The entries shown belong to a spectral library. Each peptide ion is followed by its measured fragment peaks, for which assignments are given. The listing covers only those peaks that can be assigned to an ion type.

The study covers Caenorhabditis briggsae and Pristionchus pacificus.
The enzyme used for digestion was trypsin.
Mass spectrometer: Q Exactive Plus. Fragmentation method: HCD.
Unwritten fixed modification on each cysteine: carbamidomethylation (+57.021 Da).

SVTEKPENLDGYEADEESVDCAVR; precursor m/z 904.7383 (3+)
187.108 30 b(2)
193.098 10 int GY-CO
221.093 7 int GY
245.077 14 int DE
258.146 7 int EK
274.189 14 y(2)
288.155 10 b(3)
293.114 8 int YE
316.116 10 int EAD
345.228 11 y(3)
359.193 9 int TEK
374.118 7 int DEE
399.189 10 b(4)-H2O
417.199 9 b(4)
445.159 10 int EADE
505.255 39 y(4)
585.792 8 b(11)^2
620.283 77 y(5)
719.352 48 y(6)
771.390 9 b(7)
806.381 100 y(7)
824.883 10 b(15)^2
885.436 13 b(8)
918.407 9 y(8)-NH3
935.424 65 y(8)
998.517 16 b(9)
1046.474 14 y(9)-H2O
1064.461 39 y(9)
1084.467 13 y(19)^2
1113.544 20 b(10)
1148.518 8 y(20)^2
1161.494 13 y(10)-H2O
1170.566 40 b(11)
1179.495 75 y(10)
1232.539 9 y(11)-H2O
1233.540 12 y(11)-H2O M+1
1250.535 69 y(11)
1263.547 21 y(22)^2
1333.634 20 b(12)
1379.577 24 y(12)
1462.663 23 b(13)
1533.724 9 b(14)
Probability: 0.99

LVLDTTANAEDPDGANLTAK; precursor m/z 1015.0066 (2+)
147.113 12 y(1)
185.165 26 a(2)
213.160 53 b(2)
218.150 13 y(2)
312.158 7 int LDT-H2O
319.199 17 y(3)
330.168 10 int LDT
432.281 8 y(4)
441.272 13 b(4)
542.321 15 b(5)
546.325 12 y(5)
625.359 8 b(6)-H2O
643.370 8 b(6)
674.383 27 y(7)
696.394 10 b(7)-H2O
714.405 9 b(7)
744.354 11 y(15)^2
744.861 12 y(15)^2 M+1
882.459 6 b(9)-NH3
886.466 100 y(9)
899.487 14 b(9)
899.937 6 y(18)-H2O^2
1001.492 40 y(10)
1130.535 55 y(11)
1201.577 39 y(12)
1298.591 7 y(13)-NH3
1315.615 44 y(13)
1386.651 44 y(14)
1487.699 25 y(15)
1588.744 10 y(16)
1703.770 15 y(17)
Probability: 0.99

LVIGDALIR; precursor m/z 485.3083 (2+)
72.082 23 V immonium
86.097 97 L/I immonium
143.118 2 int IG-CO
171.113 5 int IG
175.119 5 y(1)
185.165 100 a(2)
213.160 52 b(2)
286.139 2 int IGD
288.203 1 y(2)
326.244 1 b(3)
357.179 2 int IGDA
379.232 7 y(7)^2
401.287 2 y(3)
472.325 14 y(4)
587.354 6 y(5)
644.372 42 y(6)
757.456 88 y(7)
856.527 6 y(8)
Probability: 0.99

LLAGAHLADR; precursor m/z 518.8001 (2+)
86.097 100 L/I immonium
110.072 10 H immonium
175.120 20 y(1)
185.129 5 int LA
199.181 63 a(2)
200.104 6 int AGA
227.175 35 b(2)
306.168 6 y(5)^2
313.187 4 int LAGA
361.185 6 y(3)
370.196 17 y(7)^2
405.715 50 y(8)^2
462.257 29 y(9)^2
474.268 12 y(4)
611.329 15 y(5)
682.368 6 y(6)
739.387 22 y(7)
810.423 58 y(8)
Probability: 0.99